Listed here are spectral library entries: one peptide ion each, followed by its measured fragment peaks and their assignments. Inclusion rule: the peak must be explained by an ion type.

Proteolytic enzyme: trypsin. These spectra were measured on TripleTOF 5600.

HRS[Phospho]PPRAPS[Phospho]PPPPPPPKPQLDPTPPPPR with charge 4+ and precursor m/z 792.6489
110.070 3 immonium H
175.121 3 y1
255.141 3 y2-NH3
294.167 7 b2
323.209 12 int PPK
352.202 3 y3-NH3
363.185 6 b3-H3PO4
369.226 3 y3
447.529 4 b11(3+)
461.163 4 b3
466.284 5 y4
524.744 13 b9-H3PO4(2+)
546.307 5 y5-NH3
563.332 15 y5
622.268 5 b10(2+)
761.433 60 y7
768.157 6 precursor-H3PO4(4+)
817.473 3 y15(2+)
882.412 4 b7
989.540 8 y9
1048.504 9 b9-H3PO4
1117.583 3 y10
1146.472 4 b9
1214.644 20 y11
1342.747 3 y12
1828.038 3 y17
3167.582 100 precursor
How sure: 99%